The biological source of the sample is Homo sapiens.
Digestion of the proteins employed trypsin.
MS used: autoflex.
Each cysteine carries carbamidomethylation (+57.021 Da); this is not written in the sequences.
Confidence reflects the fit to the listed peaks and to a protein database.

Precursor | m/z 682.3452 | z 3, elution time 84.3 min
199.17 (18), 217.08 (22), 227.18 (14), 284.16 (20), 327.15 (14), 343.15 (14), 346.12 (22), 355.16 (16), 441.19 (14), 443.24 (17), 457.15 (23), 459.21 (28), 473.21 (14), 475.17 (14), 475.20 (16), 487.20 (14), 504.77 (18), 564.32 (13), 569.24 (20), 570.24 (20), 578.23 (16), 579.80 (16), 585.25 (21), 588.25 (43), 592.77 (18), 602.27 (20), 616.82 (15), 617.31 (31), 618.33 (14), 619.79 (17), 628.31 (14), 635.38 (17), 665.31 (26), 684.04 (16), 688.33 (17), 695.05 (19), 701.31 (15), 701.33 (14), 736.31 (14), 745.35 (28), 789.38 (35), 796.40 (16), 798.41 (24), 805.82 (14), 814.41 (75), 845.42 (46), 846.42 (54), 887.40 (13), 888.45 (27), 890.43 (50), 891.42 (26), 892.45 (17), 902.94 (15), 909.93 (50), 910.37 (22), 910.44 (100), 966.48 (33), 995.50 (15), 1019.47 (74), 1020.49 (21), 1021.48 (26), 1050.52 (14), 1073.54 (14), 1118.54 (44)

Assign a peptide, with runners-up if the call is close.
LLELSEELVESWWFHK
Conf.: 99%
Next best: nothing close

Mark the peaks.
y14^2 M+1	910.44
b7	814.41
y7	1019.47
y6	890.43
y14^2	909.93
y13^2	845.42
y8	1118.54
y15^2	966.48
y4	617.31
y11^2	745.35
int. SEE	346.12
b7-H2O	796.40
b2	227.18

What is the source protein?
Protein disulfide isomerase CRELD1 (CRELD1, Q96HD1), residues 108 to 123.